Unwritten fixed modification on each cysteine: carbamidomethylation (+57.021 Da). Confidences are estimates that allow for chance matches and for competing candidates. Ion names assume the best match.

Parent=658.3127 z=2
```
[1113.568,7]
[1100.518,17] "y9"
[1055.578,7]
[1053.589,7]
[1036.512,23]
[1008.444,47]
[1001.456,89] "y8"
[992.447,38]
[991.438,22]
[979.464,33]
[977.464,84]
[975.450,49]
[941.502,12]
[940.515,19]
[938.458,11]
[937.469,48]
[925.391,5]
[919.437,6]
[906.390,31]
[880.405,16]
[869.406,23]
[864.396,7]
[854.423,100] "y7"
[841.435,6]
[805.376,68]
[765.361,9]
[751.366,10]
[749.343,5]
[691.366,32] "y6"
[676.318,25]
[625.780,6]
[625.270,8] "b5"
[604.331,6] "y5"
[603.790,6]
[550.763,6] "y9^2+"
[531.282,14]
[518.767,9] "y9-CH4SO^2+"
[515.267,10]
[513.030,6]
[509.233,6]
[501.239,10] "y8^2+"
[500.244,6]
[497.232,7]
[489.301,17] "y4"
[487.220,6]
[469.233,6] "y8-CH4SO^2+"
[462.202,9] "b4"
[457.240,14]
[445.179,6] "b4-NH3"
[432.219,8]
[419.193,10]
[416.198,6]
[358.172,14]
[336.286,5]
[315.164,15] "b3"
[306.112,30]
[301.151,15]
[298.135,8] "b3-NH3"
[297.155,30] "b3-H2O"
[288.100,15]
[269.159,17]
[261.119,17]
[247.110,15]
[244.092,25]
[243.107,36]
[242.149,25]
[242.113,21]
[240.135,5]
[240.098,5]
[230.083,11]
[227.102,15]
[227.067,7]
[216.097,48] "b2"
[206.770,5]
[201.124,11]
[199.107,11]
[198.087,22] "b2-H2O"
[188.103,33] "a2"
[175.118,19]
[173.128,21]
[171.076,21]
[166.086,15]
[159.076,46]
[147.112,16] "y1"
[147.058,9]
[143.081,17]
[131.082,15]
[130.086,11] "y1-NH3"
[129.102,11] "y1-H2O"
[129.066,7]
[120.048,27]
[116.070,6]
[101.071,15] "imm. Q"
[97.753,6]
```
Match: NTVM(+15.99)YSDQTIK
Estimated probability: 99%
PTMs: oxidation on M4
Formula: C55H90N14O21S
Matched intensity: 30%
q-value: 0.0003
Species: Flavobacterium johnsoniae
Neutral mass: 1314.611 Da

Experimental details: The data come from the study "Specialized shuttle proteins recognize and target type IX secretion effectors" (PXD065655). This one is from Flavobacterium johnsoniae. The sample: strain: CJ1827 (streptomycin-resistant derivative of ATCC 17061); material: cell lysate; medium: Casitone Yeast Extract (CYE); extract: anti-GFP co-immunoprecipitation after DSSO cross-linking. Proteins were cut into peptides with trypsin. The experiment used Q Exactive Plus as its mass spectrometer. Note that fragments of known charge are reported as if singly charged.